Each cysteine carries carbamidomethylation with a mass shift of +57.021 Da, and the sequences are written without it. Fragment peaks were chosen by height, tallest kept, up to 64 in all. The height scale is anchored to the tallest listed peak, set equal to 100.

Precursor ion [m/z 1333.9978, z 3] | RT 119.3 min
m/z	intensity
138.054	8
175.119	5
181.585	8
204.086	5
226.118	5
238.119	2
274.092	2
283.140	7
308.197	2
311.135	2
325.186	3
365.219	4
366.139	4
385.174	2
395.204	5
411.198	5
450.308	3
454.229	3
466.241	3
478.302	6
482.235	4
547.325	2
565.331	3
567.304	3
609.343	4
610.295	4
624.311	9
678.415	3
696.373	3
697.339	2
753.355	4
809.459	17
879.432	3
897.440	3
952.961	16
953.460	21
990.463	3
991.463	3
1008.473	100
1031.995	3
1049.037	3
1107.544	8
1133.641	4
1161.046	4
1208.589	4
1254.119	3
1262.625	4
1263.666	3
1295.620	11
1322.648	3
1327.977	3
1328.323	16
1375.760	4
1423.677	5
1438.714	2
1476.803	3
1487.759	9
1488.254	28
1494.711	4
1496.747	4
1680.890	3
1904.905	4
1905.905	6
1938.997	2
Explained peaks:
1008.473 y(10)
953.460 y(19)++ 13C
809.459 b(8)
1328.323 precursor-NH3+++
952.961 y(19)++
1295.620 y(13)
624.311 y(6)
1107.544 y(11)
283.140 internal PGQ
478.302 internal PPLGI
1905.905 y(19) 13C
226.118 internal PQ
395.204 y(3)
411.198 internal PGQQ
175.119 y(1)
1423.677 y(14)
1494.711 y(15)
365.219 internal PPLG
610.295 internal PGQQAQ
482.235 internal PGQQA
1375.760 b(13)
609.343 b(6)
1133.641 b(11)
1208.589 y(12)
753.355 y(7)
1904.905 y(19)
1031.995 y(21)++
466.241 y(4)
1680.890 b(16)
1476.803 b(14)
454.229 internal PQVE
991.463 y(10)-H2O 13C
325.186 internal PQV
1327.977 precursor-H2O+++
990.463 y(10)-H2O
565.331 internal PPLGIS
696.373 b(7)
308.197 internal PPL
385.174 internal PSAE
Candidate peptides:
- MPPLGISLPQVELTGFGEAGTPGQQAQSTVPSAEGTAGYR (secure)
Mods: none | Theoretical neutral mass: 3998.9684 Da | Share of listed intensity explained: 73% | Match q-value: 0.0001 | Source protein: Periaxin (PRX, Q9BXM0) | Location: 1145-1184 | Stretches of unproven order: M1-I6, P9-V11, E12-L13, G15-F16, G17-A19, G20-T21, P22-Q25, P31-A33, G35-T36, G38-Y39

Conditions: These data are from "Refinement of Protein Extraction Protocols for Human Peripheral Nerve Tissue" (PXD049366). Organism of origin: Homo sapiens. The sample: material: sural nerve tissue, fresh frozen; extract: RIPA buffer, Bullet Blender. Protease: trypsin. Which instrument and fragmentation? Orbitrap Eclipse and HCD.